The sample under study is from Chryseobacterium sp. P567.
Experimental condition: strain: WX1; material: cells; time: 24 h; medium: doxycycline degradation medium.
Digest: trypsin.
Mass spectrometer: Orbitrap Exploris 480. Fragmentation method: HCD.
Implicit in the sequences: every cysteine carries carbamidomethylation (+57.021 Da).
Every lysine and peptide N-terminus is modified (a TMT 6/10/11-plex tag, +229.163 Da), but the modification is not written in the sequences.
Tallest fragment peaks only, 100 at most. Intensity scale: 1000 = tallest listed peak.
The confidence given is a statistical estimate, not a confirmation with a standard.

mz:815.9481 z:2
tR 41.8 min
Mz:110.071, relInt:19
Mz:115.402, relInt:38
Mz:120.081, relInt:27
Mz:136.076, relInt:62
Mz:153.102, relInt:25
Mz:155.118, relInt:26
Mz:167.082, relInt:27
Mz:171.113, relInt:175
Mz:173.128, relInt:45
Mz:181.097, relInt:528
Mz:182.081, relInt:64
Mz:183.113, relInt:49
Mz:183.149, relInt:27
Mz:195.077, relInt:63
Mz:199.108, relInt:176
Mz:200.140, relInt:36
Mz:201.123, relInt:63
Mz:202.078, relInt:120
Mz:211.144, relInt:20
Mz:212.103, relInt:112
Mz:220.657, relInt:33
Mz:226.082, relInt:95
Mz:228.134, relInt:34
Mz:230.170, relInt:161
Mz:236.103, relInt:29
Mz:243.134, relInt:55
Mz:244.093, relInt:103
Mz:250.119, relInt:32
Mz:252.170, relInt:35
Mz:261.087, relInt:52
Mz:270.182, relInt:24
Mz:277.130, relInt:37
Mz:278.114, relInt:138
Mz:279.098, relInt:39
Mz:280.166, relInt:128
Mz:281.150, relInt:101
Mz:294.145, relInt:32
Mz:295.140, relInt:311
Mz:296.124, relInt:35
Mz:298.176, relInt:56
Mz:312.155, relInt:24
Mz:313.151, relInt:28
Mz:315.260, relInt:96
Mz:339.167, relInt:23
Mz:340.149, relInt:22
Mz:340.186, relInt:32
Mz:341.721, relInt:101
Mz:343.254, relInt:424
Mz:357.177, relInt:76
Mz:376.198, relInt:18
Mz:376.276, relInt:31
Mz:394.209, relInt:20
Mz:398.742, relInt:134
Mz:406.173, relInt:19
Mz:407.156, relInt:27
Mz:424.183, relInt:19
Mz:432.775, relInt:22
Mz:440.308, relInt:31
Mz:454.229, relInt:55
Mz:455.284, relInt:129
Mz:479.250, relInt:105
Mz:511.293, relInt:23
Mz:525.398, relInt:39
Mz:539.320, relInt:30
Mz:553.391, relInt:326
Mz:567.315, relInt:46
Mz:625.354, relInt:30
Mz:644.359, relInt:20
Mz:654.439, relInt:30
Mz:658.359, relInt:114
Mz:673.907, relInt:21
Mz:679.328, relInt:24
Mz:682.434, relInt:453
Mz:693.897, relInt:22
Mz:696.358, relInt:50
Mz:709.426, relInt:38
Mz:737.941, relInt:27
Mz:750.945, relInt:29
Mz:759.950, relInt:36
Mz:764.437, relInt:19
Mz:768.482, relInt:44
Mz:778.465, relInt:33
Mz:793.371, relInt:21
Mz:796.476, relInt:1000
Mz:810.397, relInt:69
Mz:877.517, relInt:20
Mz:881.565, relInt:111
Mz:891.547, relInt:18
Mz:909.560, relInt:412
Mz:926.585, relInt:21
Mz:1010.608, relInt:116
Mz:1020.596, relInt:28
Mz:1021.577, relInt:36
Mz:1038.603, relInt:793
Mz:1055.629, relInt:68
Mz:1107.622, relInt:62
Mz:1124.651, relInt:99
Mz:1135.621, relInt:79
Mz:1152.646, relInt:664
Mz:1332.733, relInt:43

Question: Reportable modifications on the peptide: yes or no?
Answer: Modifications to report: none.

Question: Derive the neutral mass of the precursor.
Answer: The m/z less the proton mass (1.00728), all multiplied by 2, is 1629.882 Da.

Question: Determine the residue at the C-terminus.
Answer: That is tyrosine (Y).

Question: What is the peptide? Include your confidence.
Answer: LPLENLENPTVY [0.99]

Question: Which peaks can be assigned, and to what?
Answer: 182.081 y1, 281.150 y2, 479.250 y4, 343.254 b1, 440.308 b2, 553.391 b3, 682.434 b4, 796.476 b5, 909.560 b6, 1038.603 b7, 1152.646 b8, 778.465 b5-H2O, 891.547 b6-H2O, 1020.596 b7-H2O, 1021.577 b7-NH3, 1135.621 b8-NH3, 1332.733 b10-H2O, 315.260 a1, 525.398 a3, 654.439 a4, 768.482 a5, 881.565 a6, 1010.608 a7, 1124.651 a8, 171.113 internal PT-CO, 173.128 internal TV-CO, 181.097 internal PT-H2O, 183.113 internal TV-H2O, 183.149 internal PL-CO, 199.108 internal PT, 200.140 internal NL-CO, 201.123 internal TV, 211.144 internal PL, 212.103 internal NP, 226.082 internal EN-H2O, 228.134 internal NL, 243.134 internal LE, 244.093 internal EN, 280.166 internal PTV-H2O, 295.140 internal NPT-H2O, 298.176 internal PTV, 313.151 internal NPT, 339.167 internal LEN-H2O, 340.186 internal PLE, 357.177 internal LEN, 454.229 internal PLEN, 567.315 internal PLENL, 696.358 internal PLENLE, 136.076 Y immonium, 230.170 intact tag

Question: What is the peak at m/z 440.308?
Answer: That peak, m/z 440.308, is b2: the first 2 residues (LP), charge 1+.

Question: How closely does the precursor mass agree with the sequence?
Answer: Computed m/z 815.9481, giving 0.0 ppm error.

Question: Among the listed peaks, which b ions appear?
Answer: b1, b2, b3, b4, b5, b6, b7 and b8.